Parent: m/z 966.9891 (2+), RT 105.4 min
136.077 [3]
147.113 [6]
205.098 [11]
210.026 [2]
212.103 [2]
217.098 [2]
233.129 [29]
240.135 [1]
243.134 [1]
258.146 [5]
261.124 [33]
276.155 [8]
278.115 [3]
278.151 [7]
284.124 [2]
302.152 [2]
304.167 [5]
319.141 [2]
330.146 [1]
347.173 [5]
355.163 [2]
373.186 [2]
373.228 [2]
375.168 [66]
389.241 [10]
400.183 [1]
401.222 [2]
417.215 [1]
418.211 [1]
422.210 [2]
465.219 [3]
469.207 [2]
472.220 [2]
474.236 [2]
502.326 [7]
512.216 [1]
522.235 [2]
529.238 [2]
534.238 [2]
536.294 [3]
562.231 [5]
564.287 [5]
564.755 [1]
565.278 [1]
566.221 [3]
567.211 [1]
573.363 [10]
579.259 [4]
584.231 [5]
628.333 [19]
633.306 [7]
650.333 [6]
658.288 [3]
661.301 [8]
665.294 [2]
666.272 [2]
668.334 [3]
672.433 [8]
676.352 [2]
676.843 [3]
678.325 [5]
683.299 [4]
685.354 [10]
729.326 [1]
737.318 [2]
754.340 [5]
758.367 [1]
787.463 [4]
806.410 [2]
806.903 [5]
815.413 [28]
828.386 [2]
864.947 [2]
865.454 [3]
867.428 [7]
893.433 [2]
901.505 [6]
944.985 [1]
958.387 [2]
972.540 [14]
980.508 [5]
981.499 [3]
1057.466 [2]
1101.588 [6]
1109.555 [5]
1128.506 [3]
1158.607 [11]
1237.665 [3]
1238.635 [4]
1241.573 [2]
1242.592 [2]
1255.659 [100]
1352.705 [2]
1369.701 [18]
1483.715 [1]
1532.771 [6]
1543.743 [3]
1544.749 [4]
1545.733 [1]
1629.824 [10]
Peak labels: 136.077 = Y immonium, 147.113 = y1, 205.098 = b2, 212.103 = internal NP, 233.129 = internal PY-CO, 243.134 = internal LE, 258.146 = y2-H2O, 261.124 = internal PY, 276.155 = y2, 278.115 = internal YN, 284.124 = internal PGE, 304.167 = b3, 355.163 = internal PGEA, 373.228 = a4, 375.168 = internal PYN, 389.241 = y3, 400.183 = internal ANDV, 401.222 = b4, 417.215 = internal GVPY, 469.207 = internal PGEAN, 472.220 = internal PYNP, 474.236 = internal VPYN, 502.326 = y4, 564.287 = b5, 573.363 = y5, 584.231 = internal PGEAND, 628.333 = y12++, 650.333 = a6, 658.288 = internal PYNPGE, 661.301 = b6-NH3, 672.433 = y6, 676.352 = y13-H2O++, 676.843 = y13-NH3++, 678.325 = b6, 685.354 = y13++, 758.367 = y14-NH3++, 787.463 = y7, 806.410 = y15-H2O++, 806.903 = y15-NH3++, 815.413 = y15++, 864.947 = y16++, 865.454 = y16++ isotope, 901.505 = y8, 972.540 = y9, 1101.588 = y10, 1158.607 = y11, 1238.635 = y12-NH3, 1255.659 = y12, 1369.701 = y13, 1532.771 = y14, 1544.749 = b15, 1629.824 = y15
Candidate sequences: {"FGVPYNPGEANDVALLEK": "highly likely, 90%", "FGVPYNPGEANDVALIEK": "less likely, 10%"}
PTMs: none | Calculated monoisotopic mass: 1931.9629 Da | Precursor error: +0.4 ppm | Share of listed intensity explained: 80% | Measured neutral mass: 1931.964 Da

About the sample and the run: The proteins were cleaved with trypsin. What were the spectra measured on? Q Exactive.